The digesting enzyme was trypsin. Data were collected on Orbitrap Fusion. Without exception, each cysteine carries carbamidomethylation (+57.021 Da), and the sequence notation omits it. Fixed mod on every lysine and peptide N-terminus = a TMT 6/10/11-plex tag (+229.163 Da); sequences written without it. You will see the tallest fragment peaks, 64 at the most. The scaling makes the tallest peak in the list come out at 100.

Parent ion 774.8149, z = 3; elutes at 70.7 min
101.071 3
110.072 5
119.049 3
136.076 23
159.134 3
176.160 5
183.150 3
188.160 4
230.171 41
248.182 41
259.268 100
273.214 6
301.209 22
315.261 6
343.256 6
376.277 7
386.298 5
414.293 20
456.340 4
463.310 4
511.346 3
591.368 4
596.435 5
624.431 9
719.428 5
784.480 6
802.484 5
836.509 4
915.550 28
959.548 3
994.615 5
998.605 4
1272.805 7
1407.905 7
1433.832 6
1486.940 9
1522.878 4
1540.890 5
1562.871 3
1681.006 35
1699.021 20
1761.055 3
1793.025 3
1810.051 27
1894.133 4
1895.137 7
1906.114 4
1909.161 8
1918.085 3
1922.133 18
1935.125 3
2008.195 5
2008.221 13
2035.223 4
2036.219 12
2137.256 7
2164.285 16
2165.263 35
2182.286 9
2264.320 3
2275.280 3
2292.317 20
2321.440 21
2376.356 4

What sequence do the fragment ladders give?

Since the precursor at m/z 774.8149 has charge 3+, its neutral mass is 2321.423 Da.

Stepping through the y ions from the C-terminus, beginning from water plus a proton (19.018):
y1 376.277: +357.259 = K(+229.16)
y2 463.310: +87.033 = S
y3 591.368: +128.058 = Q
y4 719.428: +128.060 = Q
y6 915.550: +196.122 = a gap that could be P + V
y7 1272.805: +357.255 = K(+229.16)
y9 1486.940: +214.135 = a gap that could be L/I + T
y11 1699.021: +212.081 = a gap that could be D + P
y13 1909.161: +210.140 = a gap that could be L/I + P
The gap from the last y ion to the whole peptide (MH+) is 413.27, which corresponds to a gap that could be A + L/I, after taking off the terminal +229.16

We read the b series from the N-terminus, starting from a proton (1.007):
b1 301.209: +300.202 = A with the terminal +229.16
b2 414.293: +113.084 = L/I
b3 511.346: +97.053 = P
b4 624.431: +113.085 = L/I
b6 836.509: +212.078 = a gap that could be D + P
b? 1407.905: +571.396 = a gap of unknown composition

Together the steps give ALPL<212.078><214.135>K<196.122>QQSK, with each open stretch written as its mass. Read L as L or I.

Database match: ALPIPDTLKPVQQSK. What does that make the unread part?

PD weighs 212.080, for the gap of 212.078.
TL weighs 214.132, for the gap of 214.135.
PV weighs 196.121, for the gap of 196.122.
The whole peptide comes to 2321.429 Da, against 2321.423 measured.

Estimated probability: 0.99
Interpreted peaks: 376.277 (y1 +K), 463.310 (y2 +S), 591.368 (y3 +Q), 719.428 (y4 +Q), 915.550 (y6 +PV), 1272.805 (y7 +K), 1486.940 (y9 +TL), 1699.021 (y11 +PD), 1909.161 (y13 +PI), 301.209 (b1 +A), 414.293 (b2 +L), 511.346 (b3 +P), 624.431 (b4 +I), 836.509 (b6 +PD), 1407.905 (b9 +TLK), 1681.006 (y11-H2O), 273.214 (a1), 386.298 (a2), 596.435 (a4), 784.480 (int(PDTLK)), 101.071 (Imm-Q), 230.171 (whole tag)